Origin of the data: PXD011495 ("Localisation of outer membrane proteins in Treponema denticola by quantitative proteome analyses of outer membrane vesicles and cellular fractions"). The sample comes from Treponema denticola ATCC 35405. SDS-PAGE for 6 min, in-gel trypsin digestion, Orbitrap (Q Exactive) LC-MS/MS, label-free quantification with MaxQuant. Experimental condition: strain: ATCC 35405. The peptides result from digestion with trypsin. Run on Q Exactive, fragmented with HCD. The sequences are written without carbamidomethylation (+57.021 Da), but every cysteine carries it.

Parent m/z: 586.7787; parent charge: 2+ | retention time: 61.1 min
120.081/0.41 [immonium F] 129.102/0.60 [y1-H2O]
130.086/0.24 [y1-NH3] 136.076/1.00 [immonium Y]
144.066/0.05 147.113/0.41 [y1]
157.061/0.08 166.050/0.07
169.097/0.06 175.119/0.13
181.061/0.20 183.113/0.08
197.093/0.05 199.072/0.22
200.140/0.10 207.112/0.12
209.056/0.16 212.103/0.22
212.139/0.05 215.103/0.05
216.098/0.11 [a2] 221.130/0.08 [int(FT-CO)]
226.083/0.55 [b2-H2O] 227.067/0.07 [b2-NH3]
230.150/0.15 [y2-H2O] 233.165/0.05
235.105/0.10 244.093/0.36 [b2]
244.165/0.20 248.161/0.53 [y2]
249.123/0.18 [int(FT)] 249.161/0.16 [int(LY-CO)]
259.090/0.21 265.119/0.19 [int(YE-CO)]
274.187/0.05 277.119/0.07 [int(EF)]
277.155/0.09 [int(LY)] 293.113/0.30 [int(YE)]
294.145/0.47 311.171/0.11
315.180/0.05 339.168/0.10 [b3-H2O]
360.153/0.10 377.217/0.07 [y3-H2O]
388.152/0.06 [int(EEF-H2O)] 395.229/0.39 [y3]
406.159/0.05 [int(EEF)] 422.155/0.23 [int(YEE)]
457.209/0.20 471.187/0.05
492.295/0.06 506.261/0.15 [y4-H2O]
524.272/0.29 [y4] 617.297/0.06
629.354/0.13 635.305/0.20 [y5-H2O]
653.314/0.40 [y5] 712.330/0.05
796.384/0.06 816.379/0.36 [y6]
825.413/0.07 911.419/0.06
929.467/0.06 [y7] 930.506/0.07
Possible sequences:
1) ENLYEEFTK, probability 99%
Elemental formula: C53H77N11O19; Error: +2.7 ppm; Intensity explained: 67%; Backbone bonds with an ion: 7 of 8; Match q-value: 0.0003; From protein: Fructose-bisphosphate aldolase class 1 (fda, Q73QV3); Species: Treponema denticola; Neutral mass: 1171.543 Da